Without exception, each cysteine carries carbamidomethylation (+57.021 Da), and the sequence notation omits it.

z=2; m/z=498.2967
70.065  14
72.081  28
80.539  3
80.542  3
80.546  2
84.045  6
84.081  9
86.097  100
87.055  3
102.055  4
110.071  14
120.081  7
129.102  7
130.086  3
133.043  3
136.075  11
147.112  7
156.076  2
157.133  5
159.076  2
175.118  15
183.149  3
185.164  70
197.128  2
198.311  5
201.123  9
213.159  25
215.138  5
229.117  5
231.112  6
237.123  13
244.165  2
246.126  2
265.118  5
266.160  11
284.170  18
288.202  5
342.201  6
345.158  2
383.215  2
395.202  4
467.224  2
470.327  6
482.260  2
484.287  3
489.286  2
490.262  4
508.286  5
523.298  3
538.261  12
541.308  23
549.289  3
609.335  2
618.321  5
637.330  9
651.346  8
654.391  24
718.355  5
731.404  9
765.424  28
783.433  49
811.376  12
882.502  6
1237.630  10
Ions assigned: 147.112 = y1 +K; 284.170 = y2 +H; 484.287 = y4 +SL; 541.308 = y5 +G; 654.391 = y6 +L; 783.433 = y7 +E; 882.502 = y8 +V; 213.159 = b2 +LV; 342.201 = b3 +E; 129.102 = y1-18; 130.086 = y1-17; 266.160 = y2-18; 523.298 = y5-18; 765.424 = y7-18; 383.215 = y7-18^2; 185.164 = a2; 489.286 = prec-18^2; 201.123 = int. SL; 229.117 = int. VE; 395.202 = int. GSLH; 72.081 = Imm-V; 84.045 = Imm-E-18; 84.081 = Imm-K-17; 86.097 = Imm-L/I; 102.055 = Imm-E; 110.071 = Imm-H
Candidate: LVELGSLHK [99%]
Mods: none
Elemental formula: C45H78N12O13
Share of listed intensity explained: 68%
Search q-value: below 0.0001
Order taken from the database: S6-L7

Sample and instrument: The specimen is from Schistosoma mansoni. Recorded for this sample: material: esophageal fragment of adult worm; time: adult, 45 days after mouse infection. Proteolysis was carried out with trypsin. Measured on Q Exactive HF.